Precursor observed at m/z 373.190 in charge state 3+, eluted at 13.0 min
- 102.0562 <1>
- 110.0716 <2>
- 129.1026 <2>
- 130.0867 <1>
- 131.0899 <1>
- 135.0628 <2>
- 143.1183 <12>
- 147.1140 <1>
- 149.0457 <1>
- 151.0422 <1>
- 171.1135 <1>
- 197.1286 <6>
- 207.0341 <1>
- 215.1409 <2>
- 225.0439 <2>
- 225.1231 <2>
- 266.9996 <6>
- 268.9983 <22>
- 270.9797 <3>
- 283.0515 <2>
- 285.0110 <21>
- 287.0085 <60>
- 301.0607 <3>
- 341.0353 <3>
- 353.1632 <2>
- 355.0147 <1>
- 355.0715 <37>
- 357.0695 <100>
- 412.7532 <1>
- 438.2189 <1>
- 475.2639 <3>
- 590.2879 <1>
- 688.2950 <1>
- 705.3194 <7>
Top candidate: ELGIDDGRDK (0.90)
Chemical formula: C45H76N14O19; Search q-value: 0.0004; Source protein: Lon protease homolog, mitochondrial (PIM1, P36775); Residues: 516-525; Order not fixed by the main ion series: E1-L2, G3-I4, G7-D9
Marked peaks: 102.0562 -> a1+, 129.1026 -> y1-H2O+, 130.0867 -> y1-NH3+, 147.1140 -> y1+, 215.1409 -> a2+, 225.1231 -> b2-H2O+, 353.1632 -> y6++, 438.2189 -> y8++, 475.2639 -> y4+, 590.2879 -> y5+, 688.2950 -> y6-NH3+, 705.3194 -> y6+

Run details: The sample was obtained from Saccharomyces cerevisiae. Conditions of this sample: material: mitochondria; genotype: wild type; method: Orbitrap Exploris 480, DDA positive mode. Digestion of the proteins employed trypsin. Spectra were acquired by HCD fragmentation.